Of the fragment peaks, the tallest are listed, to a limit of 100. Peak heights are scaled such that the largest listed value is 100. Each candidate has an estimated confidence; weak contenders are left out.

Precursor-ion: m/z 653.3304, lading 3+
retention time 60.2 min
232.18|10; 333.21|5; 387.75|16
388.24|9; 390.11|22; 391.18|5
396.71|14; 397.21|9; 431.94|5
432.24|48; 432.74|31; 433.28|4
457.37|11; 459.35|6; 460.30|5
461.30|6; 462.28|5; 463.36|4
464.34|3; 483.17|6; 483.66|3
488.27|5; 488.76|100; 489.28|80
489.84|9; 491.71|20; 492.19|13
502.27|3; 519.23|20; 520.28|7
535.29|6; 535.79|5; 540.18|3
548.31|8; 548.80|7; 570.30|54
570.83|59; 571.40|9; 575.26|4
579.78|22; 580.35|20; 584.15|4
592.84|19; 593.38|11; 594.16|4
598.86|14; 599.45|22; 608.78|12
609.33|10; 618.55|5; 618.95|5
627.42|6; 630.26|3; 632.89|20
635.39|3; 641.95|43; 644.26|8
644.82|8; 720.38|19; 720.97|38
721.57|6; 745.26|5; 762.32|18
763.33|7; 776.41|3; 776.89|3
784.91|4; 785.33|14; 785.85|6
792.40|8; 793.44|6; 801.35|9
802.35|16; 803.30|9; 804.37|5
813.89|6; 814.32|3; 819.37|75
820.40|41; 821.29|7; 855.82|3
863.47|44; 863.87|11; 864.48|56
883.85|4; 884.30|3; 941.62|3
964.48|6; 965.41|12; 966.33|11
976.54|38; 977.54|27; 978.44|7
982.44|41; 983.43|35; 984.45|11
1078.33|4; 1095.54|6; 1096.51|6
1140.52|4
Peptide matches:
#1 [+304.2071]-SIDTAAIYGNEEGTGR: 99%
Mods: a TMTpro tag on the N-terminus; Molecular formula: C76[13C]7H133N21[15N]2O31; Theoretical neutral mass: 1956.9713 Da; Matched intensity: 48%; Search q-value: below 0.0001; Organism: Streptomyces formicae; Measured neutral mass: 1956.969 Da; Stretches of unproven order: S1-A5, N10-E11, G15-R16
Marked peaks: {"y(2)": 232.18, "y(3)": 333.21, "y(4)": 390.11, "y(4) M+1": 391.18, "b(5)++": 396.71, "b(6)++": 432.24, "b(7)++": 488.76, "y(9)++": 491.71, "y(5)": 519.23, "y(5) M+1": 520.28, "y(10)++": 548.31, "b(8)++": 570.30, "b(9)++": 598.86, "y(6)-H2O": 630.26, "b(11)++": 720.38, "y(7)-NH3": 745.26, "y(7)": 762.32, "y(7) M+1": 763.33, "b(12)++": 785.33, "b(5)": 792.40, "y(8)-H2O": 801.35, "y(8)-NH3": 802.35, "y(8)-NH3 M+1": 803.30, "y(8)": 819.37, "y(8) M+1": 820.40, "b(6)": 863.47, "b(14)++": 863.87, "y(9)-NH3": 965.41, "b(7)": 976.54, "b(7) M+1": 977.54, "y(9)": 982.44, "y(10)": 1095.54}

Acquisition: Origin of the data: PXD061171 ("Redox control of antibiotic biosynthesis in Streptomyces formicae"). Material from Streptomyces formicae was analysed. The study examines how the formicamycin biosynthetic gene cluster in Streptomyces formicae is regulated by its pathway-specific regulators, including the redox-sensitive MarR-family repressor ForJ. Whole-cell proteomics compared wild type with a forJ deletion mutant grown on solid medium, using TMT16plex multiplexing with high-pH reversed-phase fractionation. Enzyme used for proteolysis: trypsin. MS/MS on Orbitrap Eclipse, fragmentation by CID. Fragment tolerance: 0.5 m/z.